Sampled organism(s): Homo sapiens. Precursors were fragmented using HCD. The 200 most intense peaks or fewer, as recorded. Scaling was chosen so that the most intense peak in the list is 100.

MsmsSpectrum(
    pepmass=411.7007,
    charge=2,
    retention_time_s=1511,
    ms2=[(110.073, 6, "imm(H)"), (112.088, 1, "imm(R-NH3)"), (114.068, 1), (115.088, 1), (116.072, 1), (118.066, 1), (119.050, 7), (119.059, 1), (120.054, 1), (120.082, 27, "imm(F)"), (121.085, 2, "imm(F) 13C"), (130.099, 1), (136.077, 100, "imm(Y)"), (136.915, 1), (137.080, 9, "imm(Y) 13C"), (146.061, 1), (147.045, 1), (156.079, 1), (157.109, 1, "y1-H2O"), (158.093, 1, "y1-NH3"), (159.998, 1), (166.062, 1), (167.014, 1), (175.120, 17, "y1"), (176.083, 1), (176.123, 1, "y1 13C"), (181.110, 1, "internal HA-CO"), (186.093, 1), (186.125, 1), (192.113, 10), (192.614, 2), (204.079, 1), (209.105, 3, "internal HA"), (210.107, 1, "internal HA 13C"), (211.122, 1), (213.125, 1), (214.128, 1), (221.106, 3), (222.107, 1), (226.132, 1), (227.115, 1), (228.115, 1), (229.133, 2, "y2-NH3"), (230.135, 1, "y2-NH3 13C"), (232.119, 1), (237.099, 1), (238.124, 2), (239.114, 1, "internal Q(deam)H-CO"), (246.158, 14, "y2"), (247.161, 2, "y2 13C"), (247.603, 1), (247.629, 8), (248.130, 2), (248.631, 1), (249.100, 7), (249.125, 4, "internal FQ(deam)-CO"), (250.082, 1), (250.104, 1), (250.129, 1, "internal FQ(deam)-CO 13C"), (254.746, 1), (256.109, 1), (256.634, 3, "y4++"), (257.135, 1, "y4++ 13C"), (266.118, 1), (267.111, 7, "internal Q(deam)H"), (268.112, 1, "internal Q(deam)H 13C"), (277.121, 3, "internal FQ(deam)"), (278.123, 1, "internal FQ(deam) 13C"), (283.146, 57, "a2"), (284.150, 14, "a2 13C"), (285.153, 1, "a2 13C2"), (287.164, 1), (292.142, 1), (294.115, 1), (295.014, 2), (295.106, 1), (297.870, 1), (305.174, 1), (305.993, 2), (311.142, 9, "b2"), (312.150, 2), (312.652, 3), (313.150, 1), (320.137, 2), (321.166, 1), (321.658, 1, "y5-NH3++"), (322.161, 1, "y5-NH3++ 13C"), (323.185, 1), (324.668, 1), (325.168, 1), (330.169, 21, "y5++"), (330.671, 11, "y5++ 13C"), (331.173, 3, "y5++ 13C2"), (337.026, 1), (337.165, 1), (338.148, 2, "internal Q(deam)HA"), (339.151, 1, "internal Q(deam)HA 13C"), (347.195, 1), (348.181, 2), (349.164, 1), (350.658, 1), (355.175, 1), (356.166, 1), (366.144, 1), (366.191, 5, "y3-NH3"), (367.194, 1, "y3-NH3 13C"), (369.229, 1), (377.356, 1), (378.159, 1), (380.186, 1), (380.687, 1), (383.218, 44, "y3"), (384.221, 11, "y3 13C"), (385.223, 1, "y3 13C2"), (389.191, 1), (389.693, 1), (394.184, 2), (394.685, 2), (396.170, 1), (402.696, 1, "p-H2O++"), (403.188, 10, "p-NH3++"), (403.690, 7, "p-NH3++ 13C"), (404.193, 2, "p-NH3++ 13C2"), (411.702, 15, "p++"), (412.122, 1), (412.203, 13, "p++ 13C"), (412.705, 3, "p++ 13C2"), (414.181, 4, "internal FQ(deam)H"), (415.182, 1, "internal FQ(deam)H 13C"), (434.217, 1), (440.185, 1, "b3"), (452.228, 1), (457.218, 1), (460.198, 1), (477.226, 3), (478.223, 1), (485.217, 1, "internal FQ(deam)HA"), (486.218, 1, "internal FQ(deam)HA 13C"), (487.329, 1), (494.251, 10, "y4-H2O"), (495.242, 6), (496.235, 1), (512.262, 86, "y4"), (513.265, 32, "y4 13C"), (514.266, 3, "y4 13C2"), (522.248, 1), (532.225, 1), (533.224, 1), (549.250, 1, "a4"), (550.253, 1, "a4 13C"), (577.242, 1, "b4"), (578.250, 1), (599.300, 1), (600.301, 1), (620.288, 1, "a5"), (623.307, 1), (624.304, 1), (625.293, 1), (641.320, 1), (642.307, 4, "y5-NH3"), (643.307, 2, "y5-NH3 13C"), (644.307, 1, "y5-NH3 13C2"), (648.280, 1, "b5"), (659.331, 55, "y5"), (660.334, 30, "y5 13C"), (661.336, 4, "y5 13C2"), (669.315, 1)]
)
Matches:
* YFQ(deam)HAR | confident
Elemental formula: C38H51N11O10 | Calculated monoisotopic mass: 821.3820 Da | Intensity explained: 87% | Bond coverage: 5 of 5 | Source protein: Phytanoyl-CoA hydroxylase-interacting protein (PHYHIP, Q92561) | Organism: Homo sapiens | Stretches of unproven order: none